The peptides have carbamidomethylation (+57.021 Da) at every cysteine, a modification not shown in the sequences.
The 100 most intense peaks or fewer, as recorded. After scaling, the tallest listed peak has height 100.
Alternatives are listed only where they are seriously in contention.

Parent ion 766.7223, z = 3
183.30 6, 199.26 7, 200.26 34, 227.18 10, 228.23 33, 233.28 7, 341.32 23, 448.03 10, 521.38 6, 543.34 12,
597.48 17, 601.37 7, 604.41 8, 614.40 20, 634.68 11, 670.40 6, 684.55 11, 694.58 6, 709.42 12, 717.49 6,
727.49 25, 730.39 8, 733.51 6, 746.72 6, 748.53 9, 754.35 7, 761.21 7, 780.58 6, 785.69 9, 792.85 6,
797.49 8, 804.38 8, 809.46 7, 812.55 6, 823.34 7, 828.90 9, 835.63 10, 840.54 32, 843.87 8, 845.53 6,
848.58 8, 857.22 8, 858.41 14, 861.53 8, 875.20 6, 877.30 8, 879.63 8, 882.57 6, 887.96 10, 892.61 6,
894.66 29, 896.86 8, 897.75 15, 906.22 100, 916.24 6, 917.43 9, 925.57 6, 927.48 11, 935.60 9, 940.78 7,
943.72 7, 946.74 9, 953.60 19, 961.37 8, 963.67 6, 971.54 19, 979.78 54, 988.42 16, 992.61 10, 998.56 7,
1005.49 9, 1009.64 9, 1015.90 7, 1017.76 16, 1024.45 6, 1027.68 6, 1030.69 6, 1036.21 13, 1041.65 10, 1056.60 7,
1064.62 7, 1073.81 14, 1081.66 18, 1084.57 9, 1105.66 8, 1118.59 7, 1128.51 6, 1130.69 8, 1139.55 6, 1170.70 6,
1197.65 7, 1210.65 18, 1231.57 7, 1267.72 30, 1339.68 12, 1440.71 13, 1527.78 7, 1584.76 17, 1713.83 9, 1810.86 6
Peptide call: NIIFPEGSTEEQILLACHAR (very strong)
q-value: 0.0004
From protein: Contactin-2 isoform X1 (CNTN2, A0A6J0U0S8)
Protein positions: 40-59
Species: Pogona vitticeps
Ion assignments: 200.26 -> a2 | 228.23 -> b2 | 341.32 -> b3 | 543.34 -> y4 | 604.41 -> y16^3 | 614.40 -> y5 | 670.40 -> y11^2 | 709.42 -> y6-H2O | 727.49 -> y6 | 754.35 -> b7-NH3 | 792.85 -> y14^2 | 840.54 -> y7 | 848.58 -> y15-H2O^2 | 858.41 -> b8 | 906.22 -> y16^2 | 935.60 -> y8-H2O | 953.60 -> y8 | 979.78 -> y17^2 | 1036.21 -> y18^2 | 1064.62 -> y9-NH3 | 1081.66 -> y9 | 1210.65 -> y10 | 1339.68 -> y11 | 1440.71 -> y12 | 1527.78 -> y13 | 1584.76 -> y14 | 1713.83 -> y15 | 1810.86 -> y16

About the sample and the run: The sample comes from Pogona vitticeps. The digesting enzyme was trypsin. What were the spectra measured on? Orbitrap Fusion Lumos. Expect fragment mass errors of up to 0.5 m/z.